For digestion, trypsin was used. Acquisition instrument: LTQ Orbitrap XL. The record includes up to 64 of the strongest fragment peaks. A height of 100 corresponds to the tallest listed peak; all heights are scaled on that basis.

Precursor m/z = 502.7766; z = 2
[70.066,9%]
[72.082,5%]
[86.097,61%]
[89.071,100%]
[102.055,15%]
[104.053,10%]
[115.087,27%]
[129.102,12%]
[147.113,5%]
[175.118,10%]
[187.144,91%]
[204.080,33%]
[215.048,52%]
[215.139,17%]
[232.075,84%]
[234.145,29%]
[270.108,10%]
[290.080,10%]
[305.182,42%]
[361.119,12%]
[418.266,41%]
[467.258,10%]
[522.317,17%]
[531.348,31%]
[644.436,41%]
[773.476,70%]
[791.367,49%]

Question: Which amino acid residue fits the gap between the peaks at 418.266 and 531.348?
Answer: Taking the difference yields 113.082, in agreement with leucine or isoleucine (L/I), residue mass 113.084.

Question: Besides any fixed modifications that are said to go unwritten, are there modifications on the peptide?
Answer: Yes. To report: carbamidomethylation on C2.

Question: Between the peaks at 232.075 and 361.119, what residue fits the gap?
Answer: Delta = 129.044; match: glutamate (E) (residue mass 129.043).

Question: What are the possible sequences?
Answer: AC[+57.0215]ELILASK - confident

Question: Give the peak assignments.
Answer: 86.097 imm. L/I, 102.055 imm. E, 129.102 y1-H2O, 147.113 y1, 204.080 a2, 232.075 b2, 234.145 y2, 290.080 int. C[+57.0215]E, 305.182 y3, 361.119 b3, 418.266 y4, 467.258 y8(2+), 531.348 y5, 644.436 y6, 773.476 y7

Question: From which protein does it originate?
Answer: Arabinose 5-phosphate isomerase (kdsD, Q88P95), residues 36 to 44.

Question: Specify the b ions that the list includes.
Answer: b2 and b3.

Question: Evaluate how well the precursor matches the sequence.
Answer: Theory gives m/z 502.7759; the error is then +1.4 ppm.